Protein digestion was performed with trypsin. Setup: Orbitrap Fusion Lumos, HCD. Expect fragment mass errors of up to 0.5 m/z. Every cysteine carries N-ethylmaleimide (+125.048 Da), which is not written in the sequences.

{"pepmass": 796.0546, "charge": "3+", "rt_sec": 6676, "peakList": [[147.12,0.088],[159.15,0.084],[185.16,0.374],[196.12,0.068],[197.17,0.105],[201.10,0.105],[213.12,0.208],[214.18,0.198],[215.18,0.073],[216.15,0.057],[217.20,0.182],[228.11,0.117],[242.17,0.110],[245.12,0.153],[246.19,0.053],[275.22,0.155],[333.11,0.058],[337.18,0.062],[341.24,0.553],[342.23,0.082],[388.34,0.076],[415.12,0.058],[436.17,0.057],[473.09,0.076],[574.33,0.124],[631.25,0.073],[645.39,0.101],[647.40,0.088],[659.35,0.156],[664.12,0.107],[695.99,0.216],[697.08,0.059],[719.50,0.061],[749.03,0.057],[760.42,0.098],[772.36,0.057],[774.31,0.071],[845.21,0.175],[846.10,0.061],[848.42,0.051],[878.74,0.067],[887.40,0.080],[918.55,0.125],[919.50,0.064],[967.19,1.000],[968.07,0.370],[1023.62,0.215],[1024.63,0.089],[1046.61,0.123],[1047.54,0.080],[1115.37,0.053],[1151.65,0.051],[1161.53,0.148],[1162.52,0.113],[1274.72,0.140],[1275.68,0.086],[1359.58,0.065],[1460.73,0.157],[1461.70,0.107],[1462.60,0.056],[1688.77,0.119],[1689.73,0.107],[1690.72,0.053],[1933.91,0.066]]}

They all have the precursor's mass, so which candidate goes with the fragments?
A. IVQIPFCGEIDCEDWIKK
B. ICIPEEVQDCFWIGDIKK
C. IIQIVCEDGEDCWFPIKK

Option A.

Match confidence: secure
Annotation:
| m/z | ion |
|---|---|
| 147.12 | y1 +K |
| 275.22 | y2 +K |
| 388.34 | y3 +I |
| 574.33 | y4 +W |
| 1046.61 | y7 +CED |
| 1161.53 | y8 +D |
| 1274.72 | y9 +I |
| 1460.73 | y11 +GE |
| 1688.77 | y12 +C |
| 845.21 | y12^2+ |
| 918.55 | y13^2+ +F |
| 967.19 | y14^2+ +P |
| 645.39 | y14^3+ |
| 1023.62 | y15^2+ +I |
| 213.12 | b2 +IV |
| 341.24 | b3 +Q |
| 196.12 | b2-NH3 |
| 185.16 | a2 |
| 159.15 | imm W |
| 1162.52 | y8 iso1 |
| 1275.68 | y9 iso1 |
| 1461.70 | y11 iso1 |
| 1689.73 | y12 iso1 |